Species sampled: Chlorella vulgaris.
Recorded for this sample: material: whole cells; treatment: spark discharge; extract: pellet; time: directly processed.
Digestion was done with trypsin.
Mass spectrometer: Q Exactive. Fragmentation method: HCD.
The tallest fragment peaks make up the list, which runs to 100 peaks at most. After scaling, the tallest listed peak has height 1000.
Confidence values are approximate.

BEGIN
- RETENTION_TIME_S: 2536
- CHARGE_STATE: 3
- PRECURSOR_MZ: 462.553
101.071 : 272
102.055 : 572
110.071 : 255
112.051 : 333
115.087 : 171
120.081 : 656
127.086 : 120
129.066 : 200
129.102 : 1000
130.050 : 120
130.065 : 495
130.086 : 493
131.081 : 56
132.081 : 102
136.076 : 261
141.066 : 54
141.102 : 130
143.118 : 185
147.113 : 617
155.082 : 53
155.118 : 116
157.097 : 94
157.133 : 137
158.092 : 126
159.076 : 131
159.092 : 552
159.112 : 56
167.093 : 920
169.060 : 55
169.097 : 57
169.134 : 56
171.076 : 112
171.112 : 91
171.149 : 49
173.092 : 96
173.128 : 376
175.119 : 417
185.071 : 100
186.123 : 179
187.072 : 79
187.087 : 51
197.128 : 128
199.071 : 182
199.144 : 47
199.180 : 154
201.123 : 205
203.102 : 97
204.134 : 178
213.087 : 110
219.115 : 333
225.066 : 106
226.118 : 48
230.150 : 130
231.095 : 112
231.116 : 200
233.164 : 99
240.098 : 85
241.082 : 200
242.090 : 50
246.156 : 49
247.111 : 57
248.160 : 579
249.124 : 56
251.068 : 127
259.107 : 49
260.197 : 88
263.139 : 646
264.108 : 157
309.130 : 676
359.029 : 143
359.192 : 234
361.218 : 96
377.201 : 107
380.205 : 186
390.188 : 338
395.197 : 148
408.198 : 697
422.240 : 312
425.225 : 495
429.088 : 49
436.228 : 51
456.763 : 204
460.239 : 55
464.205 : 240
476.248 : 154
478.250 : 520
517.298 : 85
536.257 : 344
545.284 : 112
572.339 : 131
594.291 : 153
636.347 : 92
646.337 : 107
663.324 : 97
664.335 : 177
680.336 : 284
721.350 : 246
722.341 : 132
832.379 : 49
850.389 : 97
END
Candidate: [+57.0215]-HNVQEGWTETK
Probability: 60%
Other possibilities: H[+57.0215]NVQEGWTETK, 10%; anything else, 30%
The site of the modification is ambiguous.
Explained peaks (top candidate):
ion	m/z
y1-H2O	129.102
a1	167.093
b3	408.198
b2	309.130
y1	147.113
y2	248.160
immonium E	102.055
immonium W	159.092
y4	478.250
y1-NH3	130.086
b4	536.257
b3-H2O	390.188
immonium Q	101.071
immonium H	110.071
y6	721.350
y3-H2O	359.192
y4-NH3++	231.116
a3	380.205
y5	664.335
y2-H2O	230.150
y3	377.201
y7	850.389
y4-H2O	460.239
y7-H2O	832.379